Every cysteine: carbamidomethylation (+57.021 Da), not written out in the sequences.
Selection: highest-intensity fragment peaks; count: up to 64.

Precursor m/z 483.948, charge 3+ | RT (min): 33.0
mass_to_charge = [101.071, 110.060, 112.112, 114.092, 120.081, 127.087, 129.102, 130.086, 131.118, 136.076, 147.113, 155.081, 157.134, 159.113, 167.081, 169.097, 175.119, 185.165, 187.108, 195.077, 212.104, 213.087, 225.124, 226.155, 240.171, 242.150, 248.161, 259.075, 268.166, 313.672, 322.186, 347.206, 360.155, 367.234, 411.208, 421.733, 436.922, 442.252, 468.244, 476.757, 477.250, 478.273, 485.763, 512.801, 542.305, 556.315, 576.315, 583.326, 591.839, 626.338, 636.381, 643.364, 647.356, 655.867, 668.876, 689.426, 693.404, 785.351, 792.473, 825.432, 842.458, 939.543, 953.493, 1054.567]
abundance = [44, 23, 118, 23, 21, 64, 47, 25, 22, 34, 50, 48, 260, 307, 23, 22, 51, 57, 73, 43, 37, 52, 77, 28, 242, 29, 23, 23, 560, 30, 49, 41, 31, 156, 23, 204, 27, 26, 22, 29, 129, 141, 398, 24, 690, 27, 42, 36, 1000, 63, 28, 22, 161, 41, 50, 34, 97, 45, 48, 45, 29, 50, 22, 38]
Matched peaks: y1 +R (175.119), y6 (643.364), y6^2 (322.186), y9 +GAA (842.458), y9^2 (421.733), y10^2 +Q (485.763), y11^2 +I (542.305), y12^2 +V (591.839), y13^2 +Q (655.867), b2 +[+26.0157]-LQ (268.166), b3 +V (367.234), y6-NH3 (626.338), y6-NH3^2 (313.672), y9-NH3 (825.432), y10-NH3 (953.493), y10-H2O^2 (476.757), y10-NH3^2 (477.250), y12-NH3^2 (583.326), y13-NH3^2 (647.356), a1 (112.112), a2 (240.171), precursor-NH3^3 (478.273), internal-PG-CO (127.087), internal-PG (155.081), internal-AP (169.097), internal-IQ (242.150), Q immonium (101.071)
Candidate: [+26.0157]-LQVIQGAAPGRGTR (confidence 80%)

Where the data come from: This sample is of Synechocystis sp. PCC 6803 substr. GT-I origin. Sample details: strain: PCC 6803 substrain GT-I; material: cells; medium: BG-11; setting: turbidostat photobioreactor, artificial day-night light regime, 7% CO2. The peptides result from digestion with trypsin. The mass spectrometer used was Q Exactive HF, with HCD as the fragmentation method.